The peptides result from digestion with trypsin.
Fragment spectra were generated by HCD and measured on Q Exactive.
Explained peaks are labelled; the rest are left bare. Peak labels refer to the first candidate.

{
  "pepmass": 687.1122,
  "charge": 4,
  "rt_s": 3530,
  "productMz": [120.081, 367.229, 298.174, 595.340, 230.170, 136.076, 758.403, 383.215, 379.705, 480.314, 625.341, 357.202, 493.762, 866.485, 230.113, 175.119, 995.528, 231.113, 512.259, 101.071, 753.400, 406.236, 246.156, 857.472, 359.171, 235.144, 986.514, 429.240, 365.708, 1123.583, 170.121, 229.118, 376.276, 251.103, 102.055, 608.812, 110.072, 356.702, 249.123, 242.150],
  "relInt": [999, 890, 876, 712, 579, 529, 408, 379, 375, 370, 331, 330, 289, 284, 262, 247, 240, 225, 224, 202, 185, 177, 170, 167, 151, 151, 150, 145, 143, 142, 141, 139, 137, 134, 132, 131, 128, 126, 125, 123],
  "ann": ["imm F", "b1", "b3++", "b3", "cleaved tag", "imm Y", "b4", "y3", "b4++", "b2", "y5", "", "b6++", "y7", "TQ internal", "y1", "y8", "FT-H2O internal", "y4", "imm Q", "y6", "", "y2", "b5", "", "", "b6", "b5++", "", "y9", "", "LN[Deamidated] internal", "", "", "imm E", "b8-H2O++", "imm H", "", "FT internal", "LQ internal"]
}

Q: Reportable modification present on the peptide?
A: Yes, list a TMT 6/10/11-plex tag on the N-terminus and deamidation on N3.

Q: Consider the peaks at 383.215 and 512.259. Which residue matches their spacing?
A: Observed difference: 129.044. Matching residue: glutamate (E). Residue mass: 129.043.

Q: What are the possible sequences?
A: [TMT6plex]-HLN[Deamidated]YVEFTQFLQELQLEHAR (confidence 99%)

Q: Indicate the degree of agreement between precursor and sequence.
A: The calculated m/z is 687.1104, so the error is +2.6 ppm.

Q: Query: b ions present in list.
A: b1, b2, b3, b4, b5 and b6.

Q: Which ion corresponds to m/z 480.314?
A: Assignment for m/z 480.314: b2, i.e. the first 2 residues (HL), charge 1+.